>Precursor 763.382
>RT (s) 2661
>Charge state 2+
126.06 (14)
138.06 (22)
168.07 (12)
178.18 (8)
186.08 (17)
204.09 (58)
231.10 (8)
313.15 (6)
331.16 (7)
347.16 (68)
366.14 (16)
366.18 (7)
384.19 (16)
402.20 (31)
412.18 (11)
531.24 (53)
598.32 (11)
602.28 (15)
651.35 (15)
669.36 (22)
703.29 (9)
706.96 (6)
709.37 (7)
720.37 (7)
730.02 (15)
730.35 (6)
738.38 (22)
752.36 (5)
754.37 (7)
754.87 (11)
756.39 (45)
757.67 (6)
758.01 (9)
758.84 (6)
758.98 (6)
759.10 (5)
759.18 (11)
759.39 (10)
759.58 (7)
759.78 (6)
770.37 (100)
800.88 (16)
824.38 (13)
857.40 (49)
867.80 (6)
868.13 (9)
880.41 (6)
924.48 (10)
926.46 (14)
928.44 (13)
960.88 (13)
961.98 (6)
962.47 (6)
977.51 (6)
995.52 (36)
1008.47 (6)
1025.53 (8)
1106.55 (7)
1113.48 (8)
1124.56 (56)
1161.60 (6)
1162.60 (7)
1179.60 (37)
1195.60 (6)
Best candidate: ASTAAPVASPAAPSPGSS, high
Formula: C64H104N18O25
Theoretical neutral mass: 1524.7420 Da
Matched intensity: 61%
Bonds covered: 8 of 17
Protein match: Synapsin-1 (Syn1, O88935)
Position in protein: 54-71
Labelled peaks: b4-H2O 313.15; b4 331.16; y4 347.16; b5-H2O 384.19; b5 402.20; y6 531.24; b7 598.32; y7 602.28; b8-H2O 651.35; b8 669.36; b9-H2O 738.38; y9-H2O 752.36; p-H2O 2+ 754.37; p-NH3 2+ 754.87; b9 756.39; y9 770.37; y10 857.40; b11 924.48; y11 928.44; b12-H2O 977.51; b12 995.52; y13-H2O 1106.55; y13 1124.56; b14 1179.60; y14 1195.60

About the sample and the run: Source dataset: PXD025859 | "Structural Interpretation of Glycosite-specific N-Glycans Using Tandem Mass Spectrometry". The study develops StrucGP, an algorithm for interpreting site-specific N-glycan structures on intact glycopeptides from tandem mass spectra. Intact glycopeptides from mouse brain, Drosophila cells and a mixture of four standard glycoproteins were analysed, using different combinations of desalting and enrichment columns and exoglycosidase digestions (sialidase, fucosidase, hexosaminidase, galactosidase) to validate the structure assignments. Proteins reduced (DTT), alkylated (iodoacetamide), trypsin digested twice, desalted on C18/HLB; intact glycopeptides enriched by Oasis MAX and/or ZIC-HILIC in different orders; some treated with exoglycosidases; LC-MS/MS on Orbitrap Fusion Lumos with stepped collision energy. Proteins were cut into peptides with trypsin. Acquisition: HCD on Orbitrap Fusion Lumos.